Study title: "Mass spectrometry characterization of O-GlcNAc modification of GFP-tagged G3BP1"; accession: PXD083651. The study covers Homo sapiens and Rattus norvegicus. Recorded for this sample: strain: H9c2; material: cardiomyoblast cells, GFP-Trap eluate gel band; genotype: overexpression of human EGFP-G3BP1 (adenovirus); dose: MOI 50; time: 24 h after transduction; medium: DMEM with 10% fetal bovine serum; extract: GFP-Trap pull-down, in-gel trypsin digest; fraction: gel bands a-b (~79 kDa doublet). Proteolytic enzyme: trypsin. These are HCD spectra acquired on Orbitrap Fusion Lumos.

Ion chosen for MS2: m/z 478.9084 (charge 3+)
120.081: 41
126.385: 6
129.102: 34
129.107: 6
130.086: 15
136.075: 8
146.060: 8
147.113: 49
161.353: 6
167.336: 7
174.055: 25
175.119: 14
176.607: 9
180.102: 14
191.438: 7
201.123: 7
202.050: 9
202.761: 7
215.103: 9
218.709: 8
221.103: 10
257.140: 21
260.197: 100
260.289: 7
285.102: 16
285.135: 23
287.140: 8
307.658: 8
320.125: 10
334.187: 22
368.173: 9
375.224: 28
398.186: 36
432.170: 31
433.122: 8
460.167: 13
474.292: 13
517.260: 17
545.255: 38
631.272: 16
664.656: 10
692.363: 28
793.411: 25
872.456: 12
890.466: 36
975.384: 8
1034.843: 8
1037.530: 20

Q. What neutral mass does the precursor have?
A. 1433.703 Da, from (m/z − 1.00728) × 3.

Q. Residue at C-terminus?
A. That is lysine (K).

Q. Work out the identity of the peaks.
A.
| m/z | ion |
|---|---|
| 147.113 | y_1 +K |
| 260.197 | y_2 +L |
| 375.224 | y_3 +D |
| 474.292 | y_4 +V |
| 692.363 | y_5 +W[Dioxidation] |
| 793.411 | y_6 +T |
| 890.466 | y_7 +P |
| 1037.530 | y_8 +F |
| 398.186 | b_3 +IM[Oxidation]H |
| 545.255 | b_4 +F |
| 129.102 | y_1-H2O |
| 130.086 | y_1-NH3 |
| 872.456 | y_7-H2O |
| 334.187 | b_3-CH4SO |
| 517.260 | a_4 |
| 215.103 | VD internal |
| 257.140 | HF-CO internal |
| 285.102 | M[Oxidation]H internal |
| 285.135 | HF internal |
| 320.125 | TW[Dioxidation] internal |
| 432.170 | M[Oxidation]HF internal |
| 631.272 | PTW[Dioxidation]VD internal |
| 120.081 | imm(F) |

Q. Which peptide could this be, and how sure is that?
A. IM[Oxidation]HFPTW[Dioxidation]VDLK
Conf.: 90%

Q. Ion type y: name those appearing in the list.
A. y1, y2, y3, y4, y5, y6, y7 and y8.